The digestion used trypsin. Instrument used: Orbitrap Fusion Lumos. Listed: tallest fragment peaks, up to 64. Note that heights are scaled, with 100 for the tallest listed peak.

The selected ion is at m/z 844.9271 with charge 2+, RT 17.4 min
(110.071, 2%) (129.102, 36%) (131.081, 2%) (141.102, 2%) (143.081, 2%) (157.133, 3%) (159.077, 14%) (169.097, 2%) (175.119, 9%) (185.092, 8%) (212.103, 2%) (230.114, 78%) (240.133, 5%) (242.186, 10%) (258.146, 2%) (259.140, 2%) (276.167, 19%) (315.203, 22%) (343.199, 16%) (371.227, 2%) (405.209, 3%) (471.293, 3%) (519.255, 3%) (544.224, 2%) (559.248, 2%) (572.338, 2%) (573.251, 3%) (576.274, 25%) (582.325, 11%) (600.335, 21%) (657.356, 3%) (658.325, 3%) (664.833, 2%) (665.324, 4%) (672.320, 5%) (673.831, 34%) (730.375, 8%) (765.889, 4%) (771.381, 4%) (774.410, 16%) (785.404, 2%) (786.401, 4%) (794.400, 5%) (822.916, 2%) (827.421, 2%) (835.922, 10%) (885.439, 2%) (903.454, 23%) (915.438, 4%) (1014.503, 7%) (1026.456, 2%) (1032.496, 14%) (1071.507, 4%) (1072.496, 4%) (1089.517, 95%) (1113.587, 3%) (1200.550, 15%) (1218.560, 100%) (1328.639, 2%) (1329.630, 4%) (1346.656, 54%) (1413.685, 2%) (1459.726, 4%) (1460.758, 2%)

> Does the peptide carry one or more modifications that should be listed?
No, none.

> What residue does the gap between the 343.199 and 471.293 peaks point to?
Between the peaks lies a gap of 128.094, matching lysine (K), for which the residue mass is 128.095.

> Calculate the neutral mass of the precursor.
The m/z less the proton mass (1.00728), all multiplied by 2, is 1687.840 Da.

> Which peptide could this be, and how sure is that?
TGAIKEGEEVVGNETR
Est. probability: 99%

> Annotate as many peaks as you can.
* 1218.560 = y11
* 1089.517 = y10
* 230.114 = b3
* 1346.656 = y12
* 673.831 = y12^2
* 576.274 = y5
* 903.454 = y8
* 315.203 = a4
* 600.335 = b6
* 276.167 = y2
* 774.410 = y7
* 343.199 = b4
* 1200.550 = y11-H2O
* 159.077 = b2
* 1032.496 = y9
* 582.325 = b6-H2O
* 835.922 = precursor-H2O^2
* 242.186 = IK internal
* 175.119 = y1
* 730.375 = y13^2
* 1014.503 = b10
* 240.133 = KE-H2O internal
* 794.400 = y15^2
* 786.401 = b8
* 1072.496 = y10-NH3
* 915.438 = b9
* 765.889 = y14^2
* 1459.726 = y13
* 665.324 = y12-NH3^2
* 1329.630 = y12-NH3
* 1071.507 = y10-H2O
* 519.255 = y4
* 471.293 = b5
* 1113.587 = b11
* 657.356 = b7
* 405.209 = y3
* 1328.639 = y12-H2O
* 572.338 = a6
* 785.404 = y15-H2O^2
* 559.248 = y5-NH3
* 212.103 = b3-H2O
* 885.439 = y8-H2O
* 259.140 = y2-NH3
* 1413.685 = b14
* 258.146 = KE internal
* 371.227 = IKE internal
* 131.081 = a2

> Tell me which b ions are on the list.
b2, b3, b4, b5, b6, b7, b8, b9, b10, b11 and b14.

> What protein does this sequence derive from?
Protein RecA (recA, P45383), residues 227 to 242.

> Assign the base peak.
The m/z 1218.560 peak is y11, meaning the last 11 residues (EGEEVVGNETR), charge 1+.

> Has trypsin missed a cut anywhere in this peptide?
1 missed: after K5.